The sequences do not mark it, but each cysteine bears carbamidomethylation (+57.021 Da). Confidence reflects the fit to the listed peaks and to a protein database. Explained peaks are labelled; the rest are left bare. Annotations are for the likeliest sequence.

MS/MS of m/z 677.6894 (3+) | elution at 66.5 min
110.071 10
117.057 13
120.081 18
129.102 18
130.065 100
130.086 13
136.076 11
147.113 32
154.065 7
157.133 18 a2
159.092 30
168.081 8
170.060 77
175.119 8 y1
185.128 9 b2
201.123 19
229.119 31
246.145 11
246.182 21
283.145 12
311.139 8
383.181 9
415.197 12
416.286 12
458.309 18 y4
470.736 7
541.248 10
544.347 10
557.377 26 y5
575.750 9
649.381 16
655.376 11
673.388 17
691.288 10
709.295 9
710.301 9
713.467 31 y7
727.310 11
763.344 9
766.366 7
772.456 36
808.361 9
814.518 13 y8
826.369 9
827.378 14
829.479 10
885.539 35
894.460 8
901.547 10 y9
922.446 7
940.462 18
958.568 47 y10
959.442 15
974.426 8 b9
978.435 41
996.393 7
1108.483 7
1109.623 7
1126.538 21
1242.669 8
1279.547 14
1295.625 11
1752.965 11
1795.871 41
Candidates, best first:
1) ALGCEVTENVGSTGVVGLLR - 0.90
Modified residues: only the fixed ones | Molecular formula: C85H147N25O30S | Explained intensity: 17% | Bonds covered: 9 of 19 | Precursor neutral mass: 2030.046 Da

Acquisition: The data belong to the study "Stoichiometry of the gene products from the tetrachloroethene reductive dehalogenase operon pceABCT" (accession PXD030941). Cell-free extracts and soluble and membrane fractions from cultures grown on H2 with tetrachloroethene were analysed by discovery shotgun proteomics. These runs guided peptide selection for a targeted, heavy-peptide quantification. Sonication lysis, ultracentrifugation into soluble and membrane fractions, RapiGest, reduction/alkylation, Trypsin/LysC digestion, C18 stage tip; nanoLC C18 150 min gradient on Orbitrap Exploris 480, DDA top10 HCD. Digestion protease: trypsin. MS/MS acquired on Orbitrap Exploris 480.